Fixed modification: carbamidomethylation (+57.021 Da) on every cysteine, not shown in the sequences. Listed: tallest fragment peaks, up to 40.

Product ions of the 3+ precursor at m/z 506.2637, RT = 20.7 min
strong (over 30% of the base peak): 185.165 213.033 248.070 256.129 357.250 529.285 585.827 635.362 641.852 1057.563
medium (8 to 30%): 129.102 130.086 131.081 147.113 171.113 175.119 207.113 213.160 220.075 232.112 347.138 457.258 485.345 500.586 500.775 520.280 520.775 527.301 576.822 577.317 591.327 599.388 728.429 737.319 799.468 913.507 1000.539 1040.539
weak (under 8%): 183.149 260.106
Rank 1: SCVLGSNAENKPIK
Match confidence: confident
Modified residues: only the fixed ones | Formula: C63H109N19O22S | Bond coverage: 11 of 13 | Neutral mass: 1515.769 Da
Interpreted peaks:
m/z 147.11: y1
m/z 357.25: y3
m/z 485.35: y4
m/z 599.39: y5
m/z 728.43: y6
m/z 799.47: y7
m/z 913.51: y8
m/z 457.26: y8 2+
m/z 1000.54: y9
m/z 500.78: y9 2+
m/z 1057.56: y10
m/z 529.29: y10 2+
m/z 585.83: y11 2+
m/z 635.36: y12 2+
m/z 248.07: b2
m/z 347.14: b3
m/z 129.10: y1-H2O
m/z 130.09: y1-NH3
m/z 1040.54: y10-NH3
m/z 520.28: y10-H2O 2+
m/z 520.78: y10-NH3 2+
m/z 576.82: y11-H2O 2+
m/z 577.32: y11-NH3 2+
m/z 220.08: a2
m/z 500.59: precursor-NH3 3+
m/z 171.11: int. LG
m/z 185.17: int. VL-CO
m/z 213.16: int. VL
m/z 232.11: int. CV-CO
m/z 260.11: int. CV

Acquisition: Conditions of this sample: run type: standard. MS2 fragmentation method: HCD. Source: synthetic peptides.